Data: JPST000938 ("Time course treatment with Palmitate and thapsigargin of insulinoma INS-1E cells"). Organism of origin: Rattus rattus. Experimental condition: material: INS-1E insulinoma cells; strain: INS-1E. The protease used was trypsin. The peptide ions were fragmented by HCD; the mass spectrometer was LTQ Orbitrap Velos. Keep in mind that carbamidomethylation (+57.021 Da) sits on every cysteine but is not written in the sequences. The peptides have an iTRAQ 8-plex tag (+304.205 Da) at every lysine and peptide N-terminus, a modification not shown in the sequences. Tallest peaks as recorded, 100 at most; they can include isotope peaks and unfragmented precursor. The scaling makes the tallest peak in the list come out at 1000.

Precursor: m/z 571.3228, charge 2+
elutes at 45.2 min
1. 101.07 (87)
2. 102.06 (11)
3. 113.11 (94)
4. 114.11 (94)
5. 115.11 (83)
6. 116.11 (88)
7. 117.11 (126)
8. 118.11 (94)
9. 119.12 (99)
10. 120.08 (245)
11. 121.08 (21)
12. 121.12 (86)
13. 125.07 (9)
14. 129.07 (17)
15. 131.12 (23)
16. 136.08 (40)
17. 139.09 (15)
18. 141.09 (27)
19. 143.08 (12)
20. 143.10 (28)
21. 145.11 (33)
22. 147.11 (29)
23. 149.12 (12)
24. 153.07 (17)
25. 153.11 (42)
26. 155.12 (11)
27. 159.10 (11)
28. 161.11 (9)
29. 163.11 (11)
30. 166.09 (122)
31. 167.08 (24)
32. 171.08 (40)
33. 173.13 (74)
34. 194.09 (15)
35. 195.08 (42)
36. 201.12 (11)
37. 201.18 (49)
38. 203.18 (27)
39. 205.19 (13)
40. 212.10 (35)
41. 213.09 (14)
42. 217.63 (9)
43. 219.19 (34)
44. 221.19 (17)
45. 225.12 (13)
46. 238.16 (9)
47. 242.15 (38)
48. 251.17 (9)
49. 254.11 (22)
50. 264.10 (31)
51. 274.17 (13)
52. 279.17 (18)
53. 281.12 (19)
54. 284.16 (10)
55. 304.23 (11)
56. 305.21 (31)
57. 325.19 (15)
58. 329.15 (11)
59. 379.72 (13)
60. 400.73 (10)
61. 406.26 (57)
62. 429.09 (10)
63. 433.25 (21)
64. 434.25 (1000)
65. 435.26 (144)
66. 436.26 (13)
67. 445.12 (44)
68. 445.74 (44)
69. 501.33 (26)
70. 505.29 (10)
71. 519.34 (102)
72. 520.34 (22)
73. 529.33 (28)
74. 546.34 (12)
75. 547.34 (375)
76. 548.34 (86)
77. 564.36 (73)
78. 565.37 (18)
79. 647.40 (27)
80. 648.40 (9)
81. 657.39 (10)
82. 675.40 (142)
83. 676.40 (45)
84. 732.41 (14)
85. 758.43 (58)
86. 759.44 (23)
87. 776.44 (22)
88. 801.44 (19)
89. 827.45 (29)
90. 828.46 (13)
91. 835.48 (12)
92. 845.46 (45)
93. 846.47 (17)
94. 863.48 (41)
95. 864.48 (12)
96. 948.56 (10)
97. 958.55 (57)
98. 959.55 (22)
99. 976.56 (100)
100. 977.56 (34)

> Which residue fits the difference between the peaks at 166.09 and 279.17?
The spacing of 113.08 matches leucine or isoleucine (L/I), whose residue mass is 113.08.

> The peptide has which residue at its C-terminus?
That is phenylalanine (F).

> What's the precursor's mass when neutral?
1140.631 Da, where the mass equals 2 times (m/z − 1.00728).

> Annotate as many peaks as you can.
imm. Q at 101.07; imm. E at 102.06; reporter at 113.11; reporter at 114.11; reporter at 115.11; reporter at 116.11; reporter at 117.11; reporter at 118.11; reporter at 119.12; reporter at 121.12; y1 at 166.09; int. SI-CO at 173.13; int. SI at 201.12; int. LQ at 242.15; y2 at 279.17; intact tag at 305.21; a1 at 406.26; b1 at 434.25; b1 isotope at 435.26; b1 2nd isotope at 436.26; a2 at 519.34; a2 isotope at 520.34; b2-H2O at 529.33; b2 at 547.34; b2 isotope at 548.34; a3 at 647.40; a3 isotope at 648.40; b3-H2O at 657.39; b3 at 675.40; b3 isotope at 676.40; b4-H2O at 758.43; b4-H2O isotope at 759.44; b4 at 776.44; a5 at 835.48; b5-H2O at 845.46; b5-H2O isotope at 846.47; b5 at 863.48; b5 isotope at 864.48; a6 at 948.56; b6-H2O at 958.55; b6-H2O isotope at 959.55; b6 at 976.56; b6 isotope at 977.56

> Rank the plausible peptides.
1. ELQTSIF: 0.99